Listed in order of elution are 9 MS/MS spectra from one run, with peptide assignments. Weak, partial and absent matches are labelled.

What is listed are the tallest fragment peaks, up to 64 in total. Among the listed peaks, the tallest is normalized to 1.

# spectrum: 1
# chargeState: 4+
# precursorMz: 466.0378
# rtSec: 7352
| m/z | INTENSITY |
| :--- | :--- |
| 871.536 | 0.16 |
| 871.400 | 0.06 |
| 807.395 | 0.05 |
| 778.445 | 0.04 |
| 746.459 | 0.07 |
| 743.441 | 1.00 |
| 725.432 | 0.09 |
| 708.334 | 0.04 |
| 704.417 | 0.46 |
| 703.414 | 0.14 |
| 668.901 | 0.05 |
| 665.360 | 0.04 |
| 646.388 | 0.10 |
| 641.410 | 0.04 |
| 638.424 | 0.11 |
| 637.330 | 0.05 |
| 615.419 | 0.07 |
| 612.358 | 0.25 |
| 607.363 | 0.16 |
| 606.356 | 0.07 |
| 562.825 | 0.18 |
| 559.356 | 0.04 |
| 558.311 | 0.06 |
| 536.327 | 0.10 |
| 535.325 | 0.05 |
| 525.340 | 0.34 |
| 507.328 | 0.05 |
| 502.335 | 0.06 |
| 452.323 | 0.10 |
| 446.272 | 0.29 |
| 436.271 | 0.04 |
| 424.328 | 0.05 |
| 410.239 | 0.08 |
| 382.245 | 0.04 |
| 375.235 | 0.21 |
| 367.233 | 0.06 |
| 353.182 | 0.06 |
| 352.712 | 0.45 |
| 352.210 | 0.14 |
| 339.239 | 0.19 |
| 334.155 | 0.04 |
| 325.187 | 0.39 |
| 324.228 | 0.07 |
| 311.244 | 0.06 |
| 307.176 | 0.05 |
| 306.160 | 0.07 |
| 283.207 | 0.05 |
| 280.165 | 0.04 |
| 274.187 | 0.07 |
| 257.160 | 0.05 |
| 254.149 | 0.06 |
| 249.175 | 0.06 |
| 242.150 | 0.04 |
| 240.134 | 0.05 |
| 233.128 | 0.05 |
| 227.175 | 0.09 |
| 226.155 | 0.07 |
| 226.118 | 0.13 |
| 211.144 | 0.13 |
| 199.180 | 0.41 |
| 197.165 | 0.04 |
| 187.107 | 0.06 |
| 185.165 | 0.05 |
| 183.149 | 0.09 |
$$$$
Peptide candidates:
1. SVKPLIVN(-17.03)GVKPSIATVR, probability 70%
Peak identities:
* 274.187 = y2
* 375.235 = y3
* 446.272 = y4
* 559.356 = y5
* 646.388 = y6
* 743.441 = y7
* 871.536 = y8
* 436.271 = y8^2+
* 562.825 = y11^2+
* 612.358 = y12^2+
* 668.901 = y13^2+
* 187.107 = b2
* 525.340 = b5
* 638.424 = b6
* 257.160 = y2-NH3
* 507.328 = b5-H2O
* 324.228 = internal PLI
* 339.239 = internal KPL
* 353.182 = internal VN(-17.03)GV
* 382.245 = internal GVKP
* 452.323 = internal KPLI

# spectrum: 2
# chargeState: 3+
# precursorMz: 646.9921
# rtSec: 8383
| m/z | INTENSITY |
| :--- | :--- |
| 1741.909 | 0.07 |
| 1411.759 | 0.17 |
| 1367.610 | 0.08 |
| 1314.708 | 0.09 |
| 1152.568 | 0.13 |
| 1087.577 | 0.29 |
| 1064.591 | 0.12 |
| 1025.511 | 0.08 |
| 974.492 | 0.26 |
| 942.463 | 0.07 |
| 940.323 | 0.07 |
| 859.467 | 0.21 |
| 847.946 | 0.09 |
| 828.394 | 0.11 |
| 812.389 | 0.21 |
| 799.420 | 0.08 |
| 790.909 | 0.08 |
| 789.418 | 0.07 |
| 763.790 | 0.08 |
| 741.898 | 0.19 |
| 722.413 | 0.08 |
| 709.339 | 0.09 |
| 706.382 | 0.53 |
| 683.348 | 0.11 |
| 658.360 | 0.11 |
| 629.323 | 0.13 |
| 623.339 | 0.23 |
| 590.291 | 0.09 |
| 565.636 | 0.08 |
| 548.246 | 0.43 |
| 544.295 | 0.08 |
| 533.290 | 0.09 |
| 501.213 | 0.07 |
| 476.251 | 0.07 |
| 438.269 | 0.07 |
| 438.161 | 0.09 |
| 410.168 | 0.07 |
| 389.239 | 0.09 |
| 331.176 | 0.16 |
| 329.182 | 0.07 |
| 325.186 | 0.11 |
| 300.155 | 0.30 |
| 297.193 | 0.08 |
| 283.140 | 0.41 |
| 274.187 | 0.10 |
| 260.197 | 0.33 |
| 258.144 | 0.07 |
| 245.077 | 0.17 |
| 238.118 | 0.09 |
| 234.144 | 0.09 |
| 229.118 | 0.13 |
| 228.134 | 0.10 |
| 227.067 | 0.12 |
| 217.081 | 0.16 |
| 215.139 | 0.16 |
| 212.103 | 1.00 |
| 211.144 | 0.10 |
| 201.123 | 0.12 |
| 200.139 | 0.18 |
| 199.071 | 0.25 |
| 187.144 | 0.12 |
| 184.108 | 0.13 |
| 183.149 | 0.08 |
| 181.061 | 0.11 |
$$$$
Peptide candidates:
1. EDPNAPNILDHVSFEIK isolated at M+1, probability 95%
Mods: none
Molecular formula: C86H132N22O29
Intensity explained: 38%
Source protein: ABC transporter, ATP-binding protein (CT0215, Q8KFV5)
Species: Chlorobaculum tepidum
Peak identities:
* 260.197 = y2
* 389.239 = y3
* 623.339 = y5
* 722.413 = y6
* 859.467 = y7
* 974.492 = y8
* 1087.577 = y9
* 544.295 = y9^2+
* 1314.708 = y11
* 1411.759 = y12
* 706.382 = y12^2+
* 741.898 = y13^2+
* 245.077 = b2
* 227.067 = b2-H2O
* 438.161 = b4-H2O
* 217.081 = a2
* 283.140 = internal PNA
* 325.186 = internal PNI
* 438.269 = internal PNIL

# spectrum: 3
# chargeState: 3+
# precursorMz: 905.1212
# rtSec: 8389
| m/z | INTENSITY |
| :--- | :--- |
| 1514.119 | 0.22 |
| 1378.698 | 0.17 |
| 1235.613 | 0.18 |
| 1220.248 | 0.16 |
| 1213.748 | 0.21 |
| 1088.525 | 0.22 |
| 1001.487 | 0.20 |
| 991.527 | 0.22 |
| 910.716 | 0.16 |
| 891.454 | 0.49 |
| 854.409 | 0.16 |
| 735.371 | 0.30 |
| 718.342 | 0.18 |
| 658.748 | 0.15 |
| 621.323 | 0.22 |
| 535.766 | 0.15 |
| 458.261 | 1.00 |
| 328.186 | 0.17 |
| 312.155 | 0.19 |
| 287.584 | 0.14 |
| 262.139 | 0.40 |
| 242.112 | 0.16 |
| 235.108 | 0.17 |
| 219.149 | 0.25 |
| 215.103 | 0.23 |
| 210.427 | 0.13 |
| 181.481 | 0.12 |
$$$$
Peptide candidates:
1. VDLMKEEGVSFVTGTEVGVNYPVDK isolated at M+1, probability 90%
Mods: none
Molecular formula: C120H190N28O41S
Intensity explained: 67%
Source protein: Glutamate synthase, small subunit (gltD-2, Q8KFC5)
Species: Chlorobaculum tepidum
Peak identities:
* 262.139 = y2
* 458.261 = y4
* 621.323 = y5
* 735.371 = y6
* 891.454 = y8
* 1378.698 = y13
* 215.103 = b2
* 328.186 = b3
* 1001.487 = b9
* 1088.525 = b10
* 1235.613 = b11
* 718.342 = y6-NH3
* 535.766 = b10-H2O^2+
* 235.108 = internal SF
* 312.155 = internal PVD

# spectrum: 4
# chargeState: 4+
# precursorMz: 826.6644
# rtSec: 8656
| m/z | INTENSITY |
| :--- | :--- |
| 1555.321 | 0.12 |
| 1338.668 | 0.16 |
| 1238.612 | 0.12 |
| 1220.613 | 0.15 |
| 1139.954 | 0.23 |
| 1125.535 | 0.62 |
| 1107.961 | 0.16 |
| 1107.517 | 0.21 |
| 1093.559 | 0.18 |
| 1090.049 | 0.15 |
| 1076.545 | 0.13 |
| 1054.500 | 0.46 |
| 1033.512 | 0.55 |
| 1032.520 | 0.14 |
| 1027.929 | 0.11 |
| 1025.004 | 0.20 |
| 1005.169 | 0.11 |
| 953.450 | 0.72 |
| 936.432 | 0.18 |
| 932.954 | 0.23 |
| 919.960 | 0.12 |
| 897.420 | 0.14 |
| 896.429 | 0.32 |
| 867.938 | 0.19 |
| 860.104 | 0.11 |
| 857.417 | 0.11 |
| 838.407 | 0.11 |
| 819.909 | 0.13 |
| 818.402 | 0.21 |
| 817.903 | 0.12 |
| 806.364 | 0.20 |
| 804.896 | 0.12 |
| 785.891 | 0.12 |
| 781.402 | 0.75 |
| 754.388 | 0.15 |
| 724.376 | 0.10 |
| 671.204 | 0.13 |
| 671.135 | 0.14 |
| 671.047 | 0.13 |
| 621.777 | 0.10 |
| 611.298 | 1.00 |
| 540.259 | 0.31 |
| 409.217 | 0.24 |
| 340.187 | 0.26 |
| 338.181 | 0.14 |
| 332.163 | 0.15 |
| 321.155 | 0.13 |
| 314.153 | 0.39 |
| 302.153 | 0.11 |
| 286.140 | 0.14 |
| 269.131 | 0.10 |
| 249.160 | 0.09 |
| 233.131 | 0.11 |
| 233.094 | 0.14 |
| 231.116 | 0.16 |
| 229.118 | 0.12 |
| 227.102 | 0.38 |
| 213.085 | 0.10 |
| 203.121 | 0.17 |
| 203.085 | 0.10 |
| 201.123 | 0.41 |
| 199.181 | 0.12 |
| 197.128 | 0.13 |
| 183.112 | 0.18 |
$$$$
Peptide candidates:
1. VTMVASGGLGHVYLHTTNPEIATGDGIAMAYR isolated at M+1, probability 85%
2. VTMVASGGLGHVYLHTTN(+0.98)PEIATGDGIAMAYR, probability 5%
Mods: none
Molecular formula: C144H228N40O45S2
Intensity explained: 60%
Source protein: L-aspartate oxidase (nadB, Q8KEX1)
Species: Chlorobaculum tepidum
Peak identities, taking the likeliest candidate:
* 338.181 = y2
* 409.217 = y3
* 540.259 = y4
* 611.298 = y5
* 724.376 = y6
* 781.402 = y7
* 896.429 = y8
* 953.450 = y9
* 1054.500 = y10
* 1125.535 = y11
* 1238.612 = y12
* 201.123 = b2
* 332.163 = b3
* 919.960 = b18^2+
* 321.155 = y2-NH3
* 936.432 = y9-NH3
* 1107.517 = y11-H2O
* 1220.613 = y12-H2O
* 183.112 = b2-H2O
* 314.153 = b3-H2O
* 203.085 = internal AM
* 203.121 = internal MV-CO
* 227.102 = internal PE
* 231.116 = internal MV
* 233.094 = internal TM
* 286.140 = internal DGI
* 302.153 = internal MVA
* 340.187 = internal PEI

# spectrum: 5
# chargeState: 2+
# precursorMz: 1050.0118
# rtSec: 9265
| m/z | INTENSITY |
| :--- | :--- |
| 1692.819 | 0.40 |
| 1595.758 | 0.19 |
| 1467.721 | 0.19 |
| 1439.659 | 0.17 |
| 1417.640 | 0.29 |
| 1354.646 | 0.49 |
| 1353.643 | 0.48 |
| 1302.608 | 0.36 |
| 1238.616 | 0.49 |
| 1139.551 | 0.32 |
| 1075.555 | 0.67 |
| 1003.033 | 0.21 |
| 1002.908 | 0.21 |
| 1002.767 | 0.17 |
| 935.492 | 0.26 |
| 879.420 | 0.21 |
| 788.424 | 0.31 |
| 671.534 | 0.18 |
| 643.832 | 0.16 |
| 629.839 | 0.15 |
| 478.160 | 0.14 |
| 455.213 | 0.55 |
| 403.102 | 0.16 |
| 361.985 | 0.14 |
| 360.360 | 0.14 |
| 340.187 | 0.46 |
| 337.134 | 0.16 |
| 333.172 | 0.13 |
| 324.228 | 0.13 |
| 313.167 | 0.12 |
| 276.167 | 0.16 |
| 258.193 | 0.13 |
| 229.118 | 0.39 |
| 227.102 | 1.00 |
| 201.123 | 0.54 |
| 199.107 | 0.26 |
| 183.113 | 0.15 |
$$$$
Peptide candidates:
1. EVLPELDYGM(+15.99)FGENLVTR isolated at M+1, probability 90%
Mods: oxidation on M10
Molecular formula: C93H144N22O31S
Intensity explained: 60%
Source protein: MOSC domain-containing protein (CT1334, Q8KCS9)
Species: Chlorobaculum tepidum
Peak identities:
* 276.167 = y2
* 788.424 = y7
* 935.492 = y8
* 1139.551 = y10
* 1302.608 = y11
* 1417.640 = y12
* 229.118 = b2
* 1075.555 = y10-CH4SO
* 1238.616 = y11-CH4SO
* 1353.643 = y12-CH4SO
* 1595.758 = y14-CH4SO
* 1692.819 = y15-CH4SO
* 201.123 = a2
* 340.187 = internal LPE
* 455.213 = internal PELD
* 1354.646 = y12-CH4SO iso1

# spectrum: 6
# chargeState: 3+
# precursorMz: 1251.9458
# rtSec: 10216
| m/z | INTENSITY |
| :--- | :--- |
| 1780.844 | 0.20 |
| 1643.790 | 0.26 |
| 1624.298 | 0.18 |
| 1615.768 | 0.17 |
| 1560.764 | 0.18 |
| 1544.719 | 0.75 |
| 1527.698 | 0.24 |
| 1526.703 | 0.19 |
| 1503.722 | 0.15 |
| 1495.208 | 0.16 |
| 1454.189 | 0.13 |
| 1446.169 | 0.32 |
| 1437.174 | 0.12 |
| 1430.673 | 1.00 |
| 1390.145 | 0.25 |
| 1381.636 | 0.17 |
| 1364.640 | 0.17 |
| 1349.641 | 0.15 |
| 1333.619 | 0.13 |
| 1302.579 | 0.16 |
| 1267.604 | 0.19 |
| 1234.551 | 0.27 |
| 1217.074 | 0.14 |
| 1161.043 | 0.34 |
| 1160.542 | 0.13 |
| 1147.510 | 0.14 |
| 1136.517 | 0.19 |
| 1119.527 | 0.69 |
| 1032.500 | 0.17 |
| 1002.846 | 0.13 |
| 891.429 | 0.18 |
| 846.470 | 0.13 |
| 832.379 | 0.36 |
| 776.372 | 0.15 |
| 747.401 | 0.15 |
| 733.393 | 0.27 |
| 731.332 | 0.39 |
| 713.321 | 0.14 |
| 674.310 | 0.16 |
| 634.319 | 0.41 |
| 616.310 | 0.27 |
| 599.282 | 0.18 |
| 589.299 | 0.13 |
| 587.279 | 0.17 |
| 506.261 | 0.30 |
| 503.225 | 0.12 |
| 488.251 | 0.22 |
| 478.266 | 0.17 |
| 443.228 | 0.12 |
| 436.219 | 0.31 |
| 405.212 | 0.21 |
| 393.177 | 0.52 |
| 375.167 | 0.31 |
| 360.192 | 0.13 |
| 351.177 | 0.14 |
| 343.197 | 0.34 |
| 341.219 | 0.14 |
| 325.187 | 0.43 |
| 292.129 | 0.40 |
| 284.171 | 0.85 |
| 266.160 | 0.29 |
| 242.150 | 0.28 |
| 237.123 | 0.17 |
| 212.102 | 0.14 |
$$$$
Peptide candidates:
1. IGATYQLVQNMTLGATYFHVNPVDSSLTGSTSDHK isolated at M+1, probability 99%
Mods: none
Molecular formula: C164H254N44O55S
Intensity explained: 79%
Source protein: Porin domain-containing protein (CT0893, Q8KE01)
Species: Chlorobaculum tepidum
Peak identities:
* 284.171 = y2
* 587.279 = y5
* 674.310 = y6
* 731.332 = y7
* 832.379 = y8
* 1032.500 = y10
* 1119.527 = y11
* 1234.551 = y12
* 1333.619 = y13
* 1430.673 = y14
* 1544.719 = y15
* 1643.790 = y16
* 1780.844 = y17
* 1160.542 = y22^2+
* 1267.604 = y24^2+
* 1390.145 = y26^2+
* 1454.189 = y27^2+
* 1503.722 = y28^2+
* 1624.298 = y30^2+
* 242.150 = b3
* 343.197 = b4
* 506.261 = b5
* 634.319 = b6
* 747.401 = b7
* 846.470 = b8
* 266.160 = y2-H2O
* 713.321 = y7-H2O
* 1526.703 = y15-H2O
* 1527.698 = y15-NH3
* 1381.636 = y26-NH3^2+
* 1495.208 = y28-NH3^2+
* 1615.768 = y30-NH3^2+
* 325.187 = b4-H2O
* 488.251 = b5-H2O
* 616.310 = b6-H2O
* 478.266 = a5
* 212.102 = internal NP
* 292.129 = internal YQ
* 341.219 = internal QLV
* 351.177 = internal HVN
* 375.167 = internal TYQ-H2O
* 393.177 = internal TYQ
* 405.212 = internal YQL
* 1161.043 = y22^2+ iso1

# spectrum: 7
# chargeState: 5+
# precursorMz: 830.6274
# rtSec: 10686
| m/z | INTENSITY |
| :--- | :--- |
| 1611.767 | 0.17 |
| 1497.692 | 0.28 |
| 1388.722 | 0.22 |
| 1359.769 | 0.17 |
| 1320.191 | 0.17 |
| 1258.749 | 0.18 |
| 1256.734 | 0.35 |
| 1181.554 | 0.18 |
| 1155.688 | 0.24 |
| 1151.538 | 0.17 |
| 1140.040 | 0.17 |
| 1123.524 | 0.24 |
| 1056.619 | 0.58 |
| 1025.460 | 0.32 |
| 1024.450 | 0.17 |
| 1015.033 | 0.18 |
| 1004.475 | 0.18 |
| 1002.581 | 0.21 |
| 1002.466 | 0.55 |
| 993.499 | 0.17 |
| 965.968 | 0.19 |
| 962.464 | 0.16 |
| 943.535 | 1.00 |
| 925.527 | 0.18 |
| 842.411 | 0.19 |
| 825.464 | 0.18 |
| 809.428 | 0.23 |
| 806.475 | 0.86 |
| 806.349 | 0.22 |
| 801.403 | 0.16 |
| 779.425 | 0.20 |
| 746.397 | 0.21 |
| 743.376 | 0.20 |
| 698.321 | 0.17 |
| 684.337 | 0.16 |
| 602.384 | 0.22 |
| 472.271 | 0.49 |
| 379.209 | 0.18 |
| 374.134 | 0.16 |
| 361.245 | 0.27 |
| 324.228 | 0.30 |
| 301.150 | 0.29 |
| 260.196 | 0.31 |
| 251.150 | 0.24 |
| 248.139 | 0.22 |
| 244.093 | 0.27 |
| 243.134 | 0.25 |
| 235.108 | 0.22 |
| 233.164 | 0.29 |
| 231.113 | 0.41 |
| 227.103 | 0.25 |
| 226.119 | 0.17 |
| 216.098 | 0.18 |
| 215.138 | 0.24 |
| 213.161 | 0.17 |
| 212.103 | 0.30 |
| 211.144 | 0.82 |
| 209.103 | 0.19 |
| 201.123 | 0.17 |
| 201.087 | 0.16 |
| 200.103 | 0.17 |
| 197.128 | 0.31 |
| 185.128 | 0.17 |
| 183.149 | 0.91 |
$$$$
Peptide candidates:
1. TAQFDLENLHNNTELGIHAASVGGSWQTVIHGFAGLTLK isolated at M+2, probability 80%
Peak identities:
* 260.196 = y2
* 361.245 = y3
* 602.384 = y6
* 806.475 = y8
* 943.535 = y9
* 472.271 = y9^2+
* 1056.619 = y10
* 1155.688 = y11
* 1256.734 = y12
* 746.397 = y22^3+
* 301.150 = b3
* 925.527 = y9-H2O
* 1151.538 = b10-H2O
* 379.209 = internal GIHA

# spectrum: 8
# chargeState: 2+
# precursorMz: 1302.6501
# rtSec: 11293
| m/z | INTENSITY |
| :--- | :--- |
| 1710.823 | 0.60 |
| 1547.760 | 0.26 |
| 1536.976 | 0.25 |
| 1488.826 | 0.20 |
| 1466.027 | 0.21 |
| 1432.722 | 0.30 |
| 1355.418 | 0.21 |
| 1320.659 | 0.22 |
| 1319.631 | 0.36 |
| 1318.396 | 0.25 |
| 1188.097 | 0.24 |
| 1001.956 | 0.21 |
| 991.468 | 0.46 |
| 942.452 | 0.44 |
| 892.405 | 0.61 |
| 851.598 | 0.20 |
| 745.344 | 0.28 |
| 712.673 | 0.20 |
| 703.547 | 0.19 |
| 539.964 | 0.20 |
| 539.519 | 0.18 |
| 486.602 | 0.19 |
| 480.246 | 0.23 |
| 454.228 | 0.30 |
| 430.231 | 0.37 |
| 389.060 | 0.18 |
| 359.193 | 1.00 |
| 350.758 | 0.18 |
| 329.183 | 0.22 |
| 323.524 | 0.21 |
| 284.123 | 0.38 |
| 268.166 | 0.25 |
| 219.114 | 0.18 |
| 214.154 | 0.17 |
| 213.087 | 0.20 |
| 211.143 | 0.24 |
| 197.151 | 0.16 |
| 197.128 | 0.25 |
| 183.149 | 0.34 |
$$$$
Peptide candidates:
1. TEPIGPDALYDISQIVFGEEAPDK, probability 90%
Mods: none
Molecular formula: C117H178N26O41
Intensity explained: 55%
Source protein: arsenite-transporting ATPase (CT0348, Q8KFH8)
Species: Chlorobaculum tepidum
Peak identities:
* 359.193 = y3
* 430.231 = y4
* 745.344 = y7
* 892.405 = y8
* 991.468 = y9
* 1319.631 = y12
* 1432.722 = y13
* 1547.760 = y14
* 1710.823 = y15
* 213.087 = b2-H2O
* 480.246 = b5-H2O
* 183.149 = internal PI-CO
* 211.143 = internal PI
* 268.166 = internal PIG
* 284.123 = internal PDA
* 329.183 = internal ISQ

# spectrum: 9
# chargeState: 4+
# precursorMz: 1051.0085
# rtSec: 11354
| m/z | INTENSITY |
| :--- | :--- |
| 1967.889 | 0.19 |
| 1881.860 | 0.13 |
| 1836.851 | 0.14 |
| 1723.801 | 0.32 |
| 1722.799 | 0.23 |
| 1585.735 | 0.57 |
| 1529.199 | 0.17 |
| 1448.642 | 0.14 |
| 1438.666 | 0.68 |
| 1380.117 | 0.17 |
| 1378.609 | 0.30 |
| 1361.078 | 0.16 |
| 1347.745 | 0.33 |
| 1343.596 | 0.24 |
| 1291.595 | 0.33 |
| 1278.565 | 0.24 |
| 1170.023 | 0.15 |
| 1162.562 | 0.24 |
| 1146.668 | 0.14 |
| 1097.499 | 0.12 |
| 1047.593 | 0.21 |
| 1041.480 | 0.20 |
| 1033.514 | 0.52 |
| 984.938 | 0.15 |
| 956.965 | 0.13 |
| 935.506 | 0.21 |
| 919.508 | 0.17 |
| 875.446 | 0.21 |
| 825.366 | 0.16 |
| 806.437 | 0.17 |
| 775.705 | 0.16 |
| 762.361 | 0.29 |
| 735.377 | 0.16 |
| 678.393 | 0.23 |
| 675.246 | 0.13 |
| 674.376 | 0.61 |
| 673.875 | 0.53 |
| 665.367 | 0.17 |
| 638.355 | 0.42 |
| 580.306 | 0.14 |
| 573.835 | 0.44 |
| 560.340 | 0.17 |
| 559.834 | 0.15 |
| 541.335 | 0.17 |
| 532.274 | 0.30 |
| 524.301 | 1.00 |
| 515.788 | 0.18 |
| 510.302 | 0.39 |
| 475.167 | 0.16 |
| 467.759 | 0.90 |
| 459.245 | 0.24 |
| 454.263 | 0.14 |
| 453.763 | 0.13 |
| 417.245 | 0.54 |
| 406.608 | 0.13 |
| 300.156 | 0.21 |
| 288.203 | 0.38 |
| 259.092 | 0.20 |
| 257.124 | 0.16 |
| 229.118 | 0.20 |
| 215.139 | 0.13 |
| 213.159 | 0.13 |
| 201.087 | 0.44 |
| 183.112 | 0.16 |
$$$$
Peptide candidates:
1. KAEVLHQQLVEAVAETDEELMNHFFEEGTLTEDELR isolated at M+1, probability 55%
2. KAEVLHQQLVEAVAETDEELMN(+0.98)HFFEEGTLTEDELR, probability 45%
Source protein: Elongation factor G (fusA-2, Q8KG26)
Species: Chlorobaculum tepidum
Peak identities, taking the likeliest candidate:
* 288.203 = y2
* 417.245 = y3
* 532.274 = y4
* 762.361 = y6
* 875.446 = y7
* 1033.514 = y9
* 1162.562 = y10
* 1291.595 = y11
* 1438.666 = y12
* 1585.735 = y13
* 1722.799 = y14
* 1836.851 = y15
* 1967.889 = y16
* 1170.023 = y19^2+
* 541.335 = b5
* 678.393 = b6
* 467.759 = b8^2+
* 1047.593 = b9
* 524.301 = b9^2+
* 1146.668 = b10
* 573.835 = b10^2+
* 638.355 = b11^2+
* 673.875 = b12^2+
* 183.112 = b2-NH3
* 459.245 = b8-NH3^2+
* 515.788 = b9-NH3^2+
* 665.367 = b12-NH3^2+
* 201.087 = internal AE
* 213.159 = internal VL
* 215.139 = internal TL
* 229.118 = internal EV
* 257.124 = internal QQ
* 259.092 = internal EE
* 300.156 = internal AEV
* 475.167 = internal ETDE
* 674.376 = b12^2+ iso1
* 1723.801 = y14 iso1

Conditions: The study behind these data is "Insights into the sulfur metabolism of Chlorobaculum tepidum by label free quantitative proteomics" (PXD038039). Sample: Chlorobaculum tepidum TLS. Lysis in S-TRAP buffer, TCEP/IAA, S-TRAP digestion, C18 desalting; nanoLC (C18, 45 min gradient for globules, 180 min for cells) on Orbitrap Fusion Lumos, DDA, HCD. Sample details: material: whole cell lysate; time: 20 hours post incubation. The enzyme used for digestion was trypsin. Note that fragmentation was by HCD.